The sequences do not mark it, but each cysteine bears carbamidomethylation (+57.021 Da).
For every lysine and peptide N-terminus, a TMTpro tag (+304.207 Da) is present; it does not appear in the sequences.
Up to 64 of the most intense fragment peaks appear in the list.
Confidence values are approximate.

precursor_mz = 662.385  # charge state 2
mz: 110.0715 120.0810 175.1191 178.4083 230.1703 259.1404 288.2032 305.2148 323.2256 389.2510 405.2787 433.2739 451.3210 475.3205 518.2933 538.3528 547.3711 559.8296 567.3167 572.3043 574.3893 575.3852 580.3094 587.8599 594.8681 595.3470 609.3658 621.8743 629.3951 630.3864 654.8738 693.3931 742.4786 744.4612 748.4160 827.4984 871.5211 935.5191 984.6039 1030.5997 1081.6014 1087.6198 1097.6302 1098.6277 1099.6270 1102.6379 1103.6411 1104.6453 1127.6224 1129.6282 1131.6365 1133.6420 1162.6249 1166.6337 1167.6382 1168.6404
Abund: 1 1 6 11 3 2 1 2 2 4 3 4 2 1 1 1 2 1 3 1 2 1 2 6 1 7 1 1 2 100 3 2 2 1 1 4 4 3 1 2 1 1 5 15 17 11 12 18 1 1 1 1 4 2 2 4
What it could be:
1. QM(+15.99)LLELTR | fairly confident, 90%
PTMs: oxidation on M2
Calculated mass: 1322.7553 Da
Intensity explained: 49%
Bond coverage: 6 of 7
From protein: Bcl-2-like protein 13 (BCL2L13, Q9BXK5)
Location: 162-169
Taxon: Homo sapiens
Neutral mass: 1322.755 Da
Order taken from the database: L6-T7
Annotated peaks: y1 = 175.1191, y2-NH3 = 259.1404, intact tag = 305.2148, y3 = 389.2510, a1 = 405.2787, b1 = 433.2739, y4 = 518.2933, b2 = 580.3094, b3-CH4SO = 629.3951, parent-CH4SO^2 = 630.3864, b3 = 693.3931, b4-CH4SO = 742.4786, y6 = 744.4612, y7-CH4SO = 827.4984, b5-CH4SO = 871.5211, b5 = 935.5191, b6-CH4SO = 984.6039, b6-H2O = 1030.5997, b7-H2O = 1131.6365

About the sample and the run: The material is from Homo sapiens. Conditions of this sample: strain: HCT116; material: cell lysate; extract: soluble fraction after 48-58 °C heat gradient; multiplexed treatments: water control, O-acetyl-ADP-ribose, ADP-ribose, nicotinamide, NAD, AMP (1 mM each). Proteolytic enzyme: trypsin. Run on Orbitrap Fusion Lumos, fragmented with HCD.